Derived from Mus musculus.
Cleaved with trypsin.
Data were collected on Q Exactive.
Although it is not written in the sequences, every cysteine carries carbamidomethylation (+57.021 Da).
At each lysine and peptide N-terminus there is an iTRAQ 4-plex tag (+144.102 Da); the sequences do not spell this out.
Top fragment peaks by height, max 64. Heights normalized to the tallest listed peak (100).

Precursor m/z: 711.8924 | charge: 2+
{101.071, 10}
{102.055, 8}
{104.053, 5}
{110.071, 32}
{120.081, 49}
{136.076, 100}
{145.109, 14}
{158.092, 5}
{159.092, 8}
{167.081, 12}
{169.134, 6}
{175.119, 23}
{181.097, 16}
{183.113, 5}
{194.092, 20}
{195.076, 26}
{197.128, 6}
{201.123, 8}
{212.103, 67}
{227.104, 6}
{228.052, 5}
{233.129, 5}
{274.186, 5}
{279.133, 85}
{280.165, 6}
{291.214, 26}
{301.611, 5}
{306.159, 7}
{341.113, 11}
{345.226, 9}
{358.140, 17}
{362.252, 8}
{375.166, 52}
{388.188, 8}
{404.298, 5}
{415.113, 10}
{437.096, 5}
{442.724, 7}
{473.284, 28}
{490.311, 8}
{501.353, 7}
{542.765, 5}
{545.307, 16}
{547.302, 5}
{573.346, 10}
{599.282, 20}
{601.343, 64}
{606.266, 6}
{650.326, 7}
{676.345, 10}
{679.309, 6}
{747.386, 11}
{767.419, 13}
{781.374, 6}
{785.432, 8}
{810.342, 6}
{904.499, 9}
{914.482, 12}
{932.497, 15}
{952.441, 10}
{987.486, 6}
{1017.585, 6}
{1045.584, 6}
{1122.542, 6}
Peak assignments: 279.133 = y2 +PY | 345.226 = b2 +SL | 473.284 = b3 +Q | 601.343 = b4 +Q | 785.432 = b6 +PS | 932.497 = b7 +F | 1045.584 = b8 +L | 767.419 = b6-H2O | 914.482 = b7-H2O | 573.346 = a4 | 904.499 = a7 | 1017.585 = a8 | 101.071 = Imm-Q | 120.081 = Imm-F | 136.076 = Imm-Y | 145.109 = cleaved tag
Assignment: SLQQPSFLVPY (99%)
Error: +1.8 ppm; Neutral mass: 1421.770 Da; Termini: one end was not made by the enzyme